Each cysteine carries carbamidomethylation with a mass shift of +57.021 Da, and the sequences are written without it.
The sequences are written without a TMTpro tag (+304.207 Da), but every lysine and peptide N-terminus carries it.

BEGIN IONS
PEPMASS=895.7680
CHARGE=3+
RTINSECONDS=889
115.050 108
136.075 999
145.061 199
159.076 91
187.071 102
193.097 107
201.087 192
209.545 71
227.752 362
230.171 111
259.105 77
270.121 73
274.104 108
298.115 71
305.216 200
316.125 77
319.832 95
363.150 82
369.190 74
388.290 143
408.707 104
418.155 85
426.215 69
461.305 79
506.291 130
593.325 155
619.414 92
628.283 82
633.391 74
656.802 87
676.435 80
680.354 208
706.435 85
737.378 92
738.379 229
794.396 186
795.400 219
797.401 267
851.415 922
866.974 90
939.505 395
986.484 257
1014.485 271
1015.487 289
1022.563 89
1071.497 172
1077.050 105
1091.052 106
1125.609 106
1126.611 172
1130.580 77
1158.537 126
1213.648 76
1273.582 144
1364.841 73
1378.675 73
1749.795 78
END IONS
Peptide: GGSSSGGGYGSGGGGSSSVKGSSGEA, highly likely, 90%
Elemental formula: C95[13C]14H175N29[15N]4O45; Calculated mass: 2684.2771 Da; Mass error: +1.9 ppm; Matched intensity: 61%; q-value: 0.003; Protein match: Keratin, type II cytoskeletal 2 epidermal (KRT2, P35908); Residues: 604-629; Protein's organism: Homo sapiens; Measured neutral mass: 2684.282 Da; Specificity: one end was not made by the enzyme; Stretches of unproven order: G1-S3, G12-S17, S18-V19, K20-S22, S23-A26
Peaks accounted for: 115.050 -> int(GG), 136.075 -> imm Y, 145.061 -> int(GS), 159.076 -> int(GE-28), 187.071 -> int(GE), 201.087 -> y2-18, 259.105 -> int(SGGG), 274.104 -> int(SGE), 305.216 -> tag ion, 363.150 -> y4, 506.291 -> b3, 593.325 -> b4, 619.414 -> int(SVK), 676.435 -> int(SVKG), 680.354 -> b5, 737.378 -> b6, 794.396 -> b7, 851.415 -> b8, 939.505 -> y7, 986.484 -> a9, 1014.485 -> b9, 1015.487 -> b9 M+1, 1071.497 -> b10, 1125.609 -> y9, 1158.537 -> b11

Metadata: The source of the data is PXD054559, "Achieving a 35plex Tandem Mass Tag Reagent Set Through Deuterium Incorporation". Source organism: Homo sapiens. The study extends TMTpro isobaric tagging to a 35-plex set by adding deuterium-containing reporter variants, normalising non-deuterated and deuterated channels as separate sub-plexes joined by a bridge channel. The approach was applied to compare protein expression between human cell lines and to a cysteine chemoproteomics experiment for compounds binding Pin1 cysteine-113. Sample details: material: cells. Protease for the digest: trypsin. Spectra were acquired by HCD fragmentation.